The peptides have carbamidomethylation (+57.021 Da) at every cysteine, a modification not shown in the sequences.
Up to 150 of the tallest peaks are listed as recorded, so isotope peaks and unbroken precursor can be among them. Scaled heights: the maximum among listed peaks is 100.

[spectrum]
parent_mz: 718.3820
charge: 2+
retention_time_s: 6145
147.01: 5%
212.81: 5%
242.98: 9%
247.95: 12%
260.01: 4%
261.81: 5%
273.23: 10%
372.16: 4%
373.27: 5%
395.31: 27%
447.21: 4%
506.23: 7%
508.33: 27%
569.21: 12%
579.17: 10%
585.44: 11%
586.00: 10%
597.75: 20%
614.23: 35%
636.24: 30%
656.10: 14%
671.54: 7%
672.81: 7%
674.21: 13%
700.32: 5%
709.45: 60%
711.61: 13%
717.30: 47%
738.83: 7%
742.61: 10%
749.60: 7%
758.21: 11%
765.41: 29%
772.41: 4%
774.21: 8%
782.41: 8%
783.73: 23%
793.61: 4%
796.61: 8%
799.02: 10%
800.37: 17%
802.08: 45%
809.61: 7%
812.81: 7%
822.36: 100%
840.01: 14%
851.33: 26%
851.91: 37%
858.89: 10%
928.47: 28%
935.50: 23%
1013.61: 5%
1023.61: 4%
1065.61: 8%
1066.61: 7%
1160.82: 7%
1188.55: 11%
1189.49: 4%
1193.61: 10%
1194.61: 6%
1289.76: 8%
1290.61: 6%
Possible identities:
#1 IEEELGEGALFTK (very high, 99%)
PTMs: none
Elemental formula: C64H102N14O23
Precursor mass error: +17.6 ppm
Bonds covered: 10 of 12
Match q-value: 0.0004
Protein match: Enolase (eno, S7TZR4)
Location: 407-419
Residues whose order the peaks leave open: I1-E2, G8-A9
Ion assignments: 147.01 is y1 | 242.98 is b2 | 372.16 is b3 | 395.31 is y3 | 508.33 is y4 | 597.75 is y11^2 | 614.23 is b5 | 636.24 is y6 | 709.45 is p-18^2 | 765.41 is y7 | 772.41 is a7 | 782.41 is b7-18 | 800.37 is b7 | 822.36 is y8 | 928.47 is b9 | 935.50 is y9 | 1023.61 is b10-18 | 1188.55 is b11 | 1189.49 is b11+i | 1193.61 is y11 | 1194.61 is y11+i

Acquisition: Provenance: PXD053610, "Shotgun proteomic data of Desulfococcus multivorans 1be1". Sample source (organism): Desulfococcus multivorans DSM 2059. Sample details: strain: 1be1 (DSM 2059); material: cells; extract: whole-cell lysate, tryptic digest (soluble proteins, shotgun). For digestion, trypsin was used. Instrument for these spectra: Bruker Daltonics amaZon series. Fragment m/z values are accurate only to about 0.5.